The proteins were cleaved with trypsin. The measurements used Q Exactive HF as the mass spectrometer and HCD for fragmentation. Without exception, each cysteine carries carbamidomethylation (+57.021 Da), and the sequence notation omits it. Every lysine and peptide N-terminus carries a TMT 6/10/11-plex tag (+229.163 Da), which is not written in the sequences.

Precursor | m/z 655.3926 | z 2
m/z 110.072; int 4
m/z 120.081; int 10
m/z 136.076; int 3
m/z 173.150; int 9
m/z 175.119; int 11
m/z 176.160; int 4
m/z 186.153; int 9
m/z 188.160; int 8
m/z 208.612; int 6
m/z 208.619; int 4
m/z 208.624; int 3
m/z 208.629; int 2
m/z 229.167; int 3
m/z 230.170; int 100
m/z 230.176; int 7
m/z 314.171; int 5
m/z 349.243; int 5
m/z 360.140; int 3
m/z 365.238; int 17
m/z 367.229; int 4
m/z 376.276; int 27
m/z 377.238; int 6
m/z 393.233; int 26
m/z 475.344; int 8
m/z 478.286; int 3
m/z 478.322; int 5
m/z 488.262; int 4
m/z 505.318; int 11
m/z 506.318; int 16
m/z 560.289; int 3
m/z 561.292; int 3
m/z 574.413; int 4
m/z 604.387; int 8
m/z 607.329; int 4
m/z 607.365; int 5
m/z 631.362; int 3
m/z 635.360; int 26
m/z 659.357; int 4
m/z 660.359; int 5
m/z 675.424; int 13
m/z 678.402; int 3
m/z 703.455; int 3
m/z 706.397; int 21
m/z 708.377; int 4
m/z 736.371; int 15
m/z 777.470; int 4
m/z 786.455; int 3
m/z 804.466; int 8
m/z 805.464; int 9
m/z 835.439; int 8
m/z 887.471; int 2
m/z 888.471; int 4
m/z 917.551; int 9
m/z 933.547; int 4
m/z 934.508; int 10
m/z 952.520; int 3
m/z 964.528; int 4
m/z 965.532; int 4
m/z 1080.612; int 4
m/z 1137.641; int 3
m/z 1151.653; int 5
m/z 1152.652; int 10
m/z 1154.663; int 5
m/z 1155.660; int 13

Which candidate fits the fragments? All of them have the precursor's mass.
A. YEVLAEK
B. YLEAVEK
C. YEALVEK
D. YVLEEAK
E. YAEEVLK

B: YLEAVEK. b and y ion matches: 6 for A, 12 for B, 8 for C, 4 for D and 4 for E.

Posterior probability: 99%
Annotated peaks:
136.076: Imm-Y
230.170: whole tag
314.171: int(LEA)
365.238: a1
376.276: y1
393.233: b1
478.322: a2
505.318: y2
506.318: b2
604.387: y3
607.365: a3
635.360: b3
675.424: y4
678.402: a4
706.397: b4
777.470: a5
786.455: y5-H2O
804.466: y5
805.464: b5
917.551: y6
934.508: b6
Another precursor seems to contribute: FTEEVVK [z=2] - y2 475.344, b2 478.286, y3 574.413, b3 607.329, y4 703.455, b4 736.371, b5 835.439, y6 933.547